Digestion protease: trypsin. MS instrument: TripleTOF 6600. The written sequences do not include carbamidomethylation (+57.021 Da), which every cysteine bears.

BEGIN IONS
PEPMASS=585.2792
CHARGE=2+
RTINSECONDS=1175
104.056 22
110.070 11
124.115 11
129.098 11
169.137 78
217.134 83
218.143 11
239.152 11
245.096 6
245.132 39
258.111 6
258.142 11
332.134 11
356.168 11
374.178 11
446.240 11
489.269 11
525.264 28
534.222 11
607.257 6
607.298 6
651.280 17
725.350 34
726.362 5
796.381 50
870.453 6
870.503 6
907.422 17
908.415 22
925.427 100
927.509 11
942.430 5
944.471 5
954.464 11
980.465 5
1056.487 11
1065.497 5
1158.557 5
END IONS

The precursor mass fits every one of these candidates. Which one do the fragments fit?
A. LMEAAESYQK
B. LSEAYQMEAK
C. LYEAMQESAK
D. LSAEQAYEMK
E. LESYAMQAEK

LMEAAESYQK, choice A.

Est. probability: 0.99
Assigned peaks:
217.134: a2
245.132: b2
258.142: y2-17
356.168: b3-18
374.178: b3
525.264: y4
725.350: y6
796.381: y7
907.422: y8-18
908.415: y8-17
925.427: y8
1056.487: y9